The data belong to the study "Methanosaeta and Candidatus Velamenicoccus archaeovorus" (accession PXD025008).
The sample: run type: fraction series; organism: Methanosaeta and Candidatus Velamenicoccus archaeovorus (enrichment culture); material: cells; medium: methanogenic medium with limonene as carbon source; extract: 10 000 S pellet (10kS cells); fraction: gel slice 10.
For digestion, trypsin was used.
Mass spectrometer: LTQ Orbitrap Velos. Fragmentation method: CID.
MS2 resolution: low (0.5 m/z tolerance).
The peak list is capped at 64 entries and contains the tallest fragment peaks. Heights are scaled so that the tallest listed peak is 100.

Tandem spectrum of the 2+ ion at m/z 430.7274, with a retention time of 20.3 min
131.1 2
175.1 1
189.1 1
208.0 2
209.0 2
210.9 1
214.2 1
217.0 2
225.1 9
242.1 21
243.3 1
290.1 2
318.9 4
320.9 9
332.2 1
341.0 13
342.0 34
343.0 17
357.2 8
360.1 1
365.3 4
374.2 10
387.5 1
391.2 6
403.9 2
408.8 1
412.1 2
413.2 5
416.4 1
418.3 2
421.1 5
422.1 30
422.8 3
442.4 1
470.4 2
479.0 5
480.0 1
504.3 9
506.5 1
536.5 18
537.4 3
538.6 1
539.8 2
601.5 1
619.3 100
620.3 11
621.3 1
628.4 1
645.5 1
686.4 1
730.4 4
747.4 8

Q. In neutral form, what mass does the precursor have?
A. Taking the proton mass 1.00728 off the m/z and then multiplying by 2 gives 859.440 Da.

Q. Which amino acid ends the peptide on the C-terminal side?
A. Arginine, R.

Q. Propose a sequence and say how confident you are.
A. IQDLTDR
Match confidence: firm, 99%

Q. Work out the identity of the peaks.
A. b2-NH3 at 225.1, b2 at 242.1, b3 at 357.2, y6-H2O²⁺ at 365.3, y3-NH3 or y6²⁺ at 374.2, y3 at 391.2, parent-H2O²⁺ at 422.1, y4 at 504.3, y5 at 619.3, y5 M+1 at 620.3, y6-NH3 at 730.4, y6 at 747.4

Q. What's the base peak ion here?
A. m/z 619.3 is identified as y5, representing the last 5 residues (DLTDR), charge 1+.

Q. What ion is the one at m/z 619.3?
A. The ion y5 accounts for m/z 619.3: the last 5 residues (DLTDR), charge 1+.